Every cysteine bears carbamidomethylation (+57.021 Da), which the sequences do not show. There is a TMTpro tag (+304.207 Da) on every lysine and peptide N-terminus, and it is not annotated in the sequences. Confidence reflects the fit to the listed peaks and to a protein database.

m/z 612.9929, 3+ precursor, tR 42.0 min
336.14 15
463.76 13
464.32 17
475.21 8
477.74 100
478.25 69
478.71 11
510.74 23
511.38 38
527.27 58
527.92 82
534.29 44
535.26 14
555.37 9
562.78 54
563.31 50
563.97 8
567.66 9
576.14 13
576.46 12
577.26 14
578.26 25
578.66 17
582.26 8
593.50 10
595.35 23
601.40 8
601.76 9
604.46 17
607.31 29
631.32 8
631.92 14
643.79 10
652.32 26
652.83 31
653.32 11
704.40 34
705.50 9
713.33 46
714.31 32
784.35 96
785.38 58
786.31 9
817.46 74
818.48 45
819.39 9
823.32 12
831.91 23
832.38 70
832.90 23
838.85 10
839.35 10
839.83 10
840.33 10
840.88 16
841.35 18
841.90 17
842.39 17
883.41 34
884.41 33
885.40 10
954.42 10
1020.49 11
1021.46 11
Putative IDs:
- NDVALHVAHTNADR: 0.99
Elemental formula: C71[13C]7H126N24[15N]2O25
Calculated monoisotopic mass: 1835.9563 Da
Precursor error: +0.3 ppm
Share of listed intensity explained: 52%
Bond coverage: 9 of 13
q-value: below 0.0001
From protein: GTP cyclohydrolase 1 type 2 homolog (KY5_2360c, A0A291Q753)
Stretches of unproven order: N1-D2, V3-A4, N11-D13
Peak annotations: 475.21 is y4; 477.74 is b6++; 510.74 is y9++; 527.27 is b7++; 534.29 is b2; 535.26 is b2 iso1; 562.78 is b8++; 576.14 is y5; 607.31 is p-H2O+++; 631.32 is b9++; 652.83 is y12++; 704.40 is b4; 705.50 is b4 iso1; 713.33 is y6; 784.35 is y7; 785.38 is y7 iso1; 817.46 is b5; 818.48 is b5 iso1; 832.38 is b13++; 883.41 is y8; 1020.49 is y9

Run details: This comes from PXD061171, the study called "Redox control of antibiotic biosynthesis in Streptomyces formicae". Taxonomy: Streptomyces formicae. The sample: material: whole-cell biomass; medium: SFM agar; time: 5 days growth. The protease here was trypsin. Instrument and fragmentation method: Orbitrap Eclipse, CID. Low-resolution MS/MS; allow 0.5 m/z on fragment masses.